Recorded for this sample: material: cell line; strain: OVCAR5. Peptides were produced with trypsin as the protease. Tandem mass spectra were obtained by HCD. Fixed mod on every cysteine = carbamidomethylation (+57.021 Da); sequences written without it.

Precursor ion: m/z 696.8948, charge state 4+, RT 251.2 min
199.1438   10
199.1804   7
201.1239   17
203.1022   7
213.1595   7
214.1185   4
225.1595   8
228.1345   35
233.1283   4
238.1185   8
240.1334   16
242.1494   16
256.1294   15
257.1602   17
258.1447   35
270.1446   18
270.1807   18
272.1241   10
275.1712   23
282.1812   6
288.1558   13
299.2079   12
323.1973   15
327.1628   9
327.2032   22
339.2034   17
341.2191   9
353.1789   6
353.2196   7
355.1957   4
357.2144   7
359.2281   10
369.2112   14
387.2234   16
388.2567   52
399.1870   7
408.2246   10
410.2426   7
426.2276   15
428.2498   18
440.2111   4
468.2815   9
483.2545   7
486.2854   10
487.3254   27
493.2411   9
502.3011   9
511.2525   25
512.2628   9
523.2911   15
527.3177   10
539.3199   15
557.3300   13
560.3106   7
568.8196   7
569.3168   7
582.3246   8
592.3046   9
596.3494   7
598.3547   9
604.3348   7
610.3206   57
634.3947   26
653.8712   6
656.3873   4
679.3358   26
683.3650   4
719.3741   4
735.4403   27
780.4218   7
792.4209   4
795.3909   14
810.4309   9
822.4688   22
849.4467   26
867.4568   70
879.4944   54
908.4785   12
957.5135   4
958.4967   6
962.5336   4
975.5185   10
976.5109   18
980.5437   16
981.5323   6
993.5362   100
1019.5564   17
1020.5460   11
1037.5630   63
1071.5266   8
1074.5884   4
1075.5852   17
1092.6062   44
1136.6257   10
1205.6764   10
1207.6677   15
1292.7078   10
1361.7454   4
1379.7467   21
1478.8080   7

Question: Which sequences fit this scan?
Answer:
1) SPSPAAVSLGLGVAVVSSLVNGSTFVLQK	almost certain, 99%

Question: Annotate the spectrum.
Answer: internal VV = 199.14, internal SL = 201.12, internal LV = 213.16, internal VN = 214.12, internal GLG = 228.13, internal SPA-H2O = 238.12, internal PAA = 240.13, internal LQ = 242.15, internal SPA = 256.13, y2-H2O = 257.16, y2-NH3 = 258.14, internal SSL-H2O = 270.14, internal LGV = 270.18, b3 = 272.12, y2 = 275.17, internal SSL = 288.16, internal LVN = 327.20, internal PAAV = 339.20, internal VLQ = 341.22, internal PSPA = 353.18, internal VSLG = 357.21, internal VSSL = 387.22, y3 = 388.26, b5 = 440.21, a6 = 483.25, y4 = 487.33, b6-H2O = 493.24, b6 = 511.25, internal PSPAAV = 523.29, internal PAAVSL = 539.32, a7 = 582.32, b7-H2O = 592.30, b7 = 610.32, y5 = 634.39, b8-H2O = 679.34, y6 = 735.44, b9-H2O = 792.42, b9 = 810.43, y7 = 822.47, b10-H2O = 849.45, b10 = 867.46, y8 = 879.49, b11-H2O = 962.53, y9-H2O = 975.52, y9-NH3 = 976.51, b11 = 980.54, y9 = 993.54, b12-H2O = 1019.56, b12 = 1037.56, y10-H2O = 1074.59, y10-NH3 = 1075.59, y10 = 1092.61, b13 = 1136.63, y11 = 1205.68, b14 = 1207.67, y12 = 1292.71, y13-H2O = 1361.75, y13 = 1379.75, y14 = 1478.81

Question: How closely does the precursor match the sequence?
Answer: The mass error is +2.4 ppm, as the calculated m/z is 696.8931.